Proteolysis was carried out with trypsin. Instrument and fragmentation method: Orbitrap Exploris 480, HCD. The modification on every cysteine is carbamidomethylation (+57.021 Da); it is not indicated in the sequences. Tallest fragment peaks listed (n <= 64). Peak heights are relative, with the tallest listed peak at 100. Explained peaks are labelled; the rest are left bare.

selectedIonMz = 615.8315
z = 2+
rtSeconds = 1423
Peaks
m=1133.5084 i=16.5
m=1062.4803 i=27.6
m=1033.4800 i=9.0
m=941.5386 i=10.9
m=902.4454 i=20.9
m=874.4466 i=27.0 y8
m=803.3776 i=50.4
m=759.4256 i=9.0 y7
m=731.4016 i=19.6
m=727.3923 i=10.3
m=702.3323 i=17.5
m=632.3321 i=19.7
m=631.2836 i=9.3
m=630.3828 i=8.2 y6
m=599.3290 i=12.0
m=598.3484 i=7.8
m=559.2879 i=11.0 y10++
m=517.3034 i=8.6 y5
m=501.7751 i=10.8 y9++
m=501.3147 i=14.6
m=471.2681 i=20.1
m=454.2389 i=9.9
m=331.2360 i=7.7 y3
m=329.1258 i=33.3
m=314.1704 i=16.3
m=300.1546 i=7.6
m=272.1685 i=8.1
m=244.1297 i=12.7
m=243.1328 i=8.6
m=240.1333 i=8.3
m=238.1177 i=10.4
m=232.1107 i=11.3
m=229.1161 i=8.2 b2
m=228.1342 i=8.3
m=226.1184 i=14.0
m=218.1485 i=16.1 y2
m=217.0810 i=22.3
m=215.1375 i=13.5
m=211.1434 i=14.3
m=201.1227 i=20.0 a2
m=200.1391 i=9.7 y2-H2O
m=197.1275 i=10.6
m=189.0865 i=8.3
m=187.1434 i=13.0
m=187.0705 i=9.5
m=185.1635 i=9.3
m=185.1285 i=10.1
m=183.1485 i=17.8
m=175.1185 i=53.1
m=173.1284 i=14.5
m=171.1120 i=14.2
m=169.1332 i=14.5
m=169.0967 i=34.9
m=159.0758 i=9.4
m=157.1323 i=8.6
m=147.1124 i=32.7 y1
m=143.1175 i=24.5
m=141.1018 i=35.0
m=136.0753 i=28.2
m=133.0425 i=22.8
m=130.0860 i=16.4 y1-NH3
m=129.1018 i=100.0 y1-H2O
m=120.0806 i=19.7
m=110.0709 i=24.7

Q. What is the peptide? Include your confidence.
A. LDKDELGEIAK (secure)

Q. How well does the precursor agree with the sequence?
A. Theory gives m/z 615.8324; the error is then -1.5 ppm.